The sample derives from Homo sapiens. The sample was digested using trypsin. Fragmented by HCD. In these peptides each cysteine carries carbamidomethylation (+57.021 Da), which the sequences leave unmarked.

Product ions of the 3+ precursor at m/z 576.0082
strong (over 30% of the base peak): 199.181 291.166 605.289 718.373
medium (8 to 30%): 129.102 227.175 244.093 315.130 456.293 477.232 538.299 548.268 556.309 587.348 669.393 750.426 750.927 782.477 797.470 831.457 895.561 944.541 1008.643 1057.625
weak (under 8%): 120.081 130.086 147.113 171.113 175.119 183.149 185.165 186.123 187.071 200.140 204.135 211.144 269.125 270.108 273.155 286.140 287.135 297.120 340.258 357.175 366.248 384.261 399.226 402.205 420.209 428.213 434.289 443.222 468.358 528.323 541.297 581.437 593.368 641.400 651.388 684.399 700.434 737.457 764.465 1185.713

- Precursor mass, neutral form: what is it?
  Applying (m/z − 1.00728) × 3 yields 1725.003 Da.

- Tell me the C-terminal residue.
  Lysine [K].

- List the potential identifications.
  (+42.01)-AAKEVKLLLLGAGESGK
Posterior probability: 99%

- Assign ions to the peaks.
  129.10 -> y1-H2O+, 130.09 -> y1-NH3+, 147.11 -> y1+, 171.11 -> int LG, 186.12 -> y2-H2O+, 187.07 -> int GE, 199.18 -> int LL-CO, 200.14 -> int AK, 204.14 -> y2+, 227.18 -> int LL, 273.16 -> y3-H2O+, 291.17 -> y3+, 315.13 -> int GAGE, 340.26 -> int LLL, 420.21 -> y4+, 477.23 -> y5+, 541.30 -> b5+, 548.27 -> y6+, 593.37 -> y12++, 605.29 -> y7+, 641.40 -> a6+, 651.39 -> b6-H2O+, 669.39 -> b6+, 718.37 -> y8+, 764.47 -> b7-H2O+, 782.48 -> b7+, 831.46 -> y9+, 895.56 -> b8+, 944.54 -> y10+, 1008.64 -> b9+, 1057.63 -> y11+, 1185.71 -> y12+

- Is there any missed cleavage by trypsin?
  Missed sites: 2, after K3 and K6.

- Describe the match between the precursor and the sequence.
  By calculation the m/z is 576.0085, which means an error of -0.5 ppm.